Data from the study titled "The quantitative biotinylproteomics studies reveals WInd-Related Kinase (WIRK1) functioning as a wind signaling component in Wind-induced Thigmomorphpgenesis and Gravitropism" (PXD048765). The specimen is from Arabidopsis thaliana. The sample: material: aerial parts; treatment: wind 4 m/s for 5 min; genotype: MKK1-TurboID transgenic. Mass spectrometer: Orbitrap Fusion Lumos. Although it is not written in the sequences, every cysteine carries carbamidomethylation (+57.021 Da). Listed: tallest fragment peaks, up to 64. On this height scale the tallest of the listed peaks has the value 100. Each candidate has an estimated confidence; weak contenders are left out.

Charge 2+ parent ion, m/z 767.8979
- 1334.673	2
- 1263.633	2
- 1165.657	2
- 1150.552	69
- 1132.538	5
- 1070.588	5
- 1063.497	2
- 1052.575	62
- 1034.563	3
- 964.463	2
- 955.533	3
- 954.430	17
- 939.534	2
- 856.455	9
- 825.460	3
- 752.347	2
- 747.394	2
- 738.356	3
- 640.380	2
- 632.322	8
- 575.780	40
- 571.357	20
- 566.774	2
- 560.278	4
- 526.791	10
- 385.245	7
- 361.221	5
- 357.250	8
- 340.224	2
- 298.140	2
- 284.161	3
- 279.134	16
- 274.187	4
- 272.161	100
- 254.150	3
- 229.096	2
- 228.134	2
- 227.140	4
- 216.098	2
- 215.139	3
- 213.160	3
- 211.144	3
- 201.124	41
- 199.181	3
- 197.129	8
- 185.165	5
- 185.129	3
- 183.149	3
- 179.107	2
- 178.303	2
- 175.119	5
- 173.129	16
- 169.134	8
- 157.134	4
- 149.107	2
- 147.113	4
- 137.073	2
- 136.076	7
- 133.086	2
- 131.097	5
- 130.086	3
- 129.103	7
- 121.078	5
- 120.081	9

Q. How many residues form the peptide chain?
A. 14 residues.

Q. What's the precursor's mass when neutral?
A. Computed: 1533.781 Da. Method: (m/z − 1.00728) × 2.

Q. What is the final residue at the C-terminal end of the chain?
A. R (arginine).

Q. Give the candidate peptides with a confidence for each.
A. SLALPVSES(+79.97)PLSVR
Assignment confidence: 98%

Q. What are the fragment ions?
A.
- 272.161: b3
- 1150.552: y10
- 1052.575: y10-H3PO4
- 201.124: b2
- 575.780: y10^2
- 571.357: y5
- 954.430: y8
- 173.129: a2
- 526.791: y10-H3PO4^2
- 856.455: y8-H3PO4
- 169.134: internal PV-CO
- 197.129: internal PV
- 632.322: y11^2
- 357.250: a4
- 385.245: b4
- 175.119: y1
- 1132.538: y10-H2O
- 361.221: y3
- 157.134: internal LA-CO
- 274.187: y2
- 254.150: b3-H2O
- 738.356: y6
- 284.161: internal PVS
- 183.149: internal LP-CO
- 211.144: internal LP
- 185.129: internal LA
- 1263.633: y11
- 566.774: y10-H2O^2
- 1334.673: y12
- 640.380: y6-H3PO4
- 1165.657: y11-H3PO4

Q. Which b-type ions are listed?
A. b2, b3 and b4.

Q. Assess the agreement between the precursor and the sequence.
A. With a calculated m/z of 767.8975, the error comes to +0.6 ppm.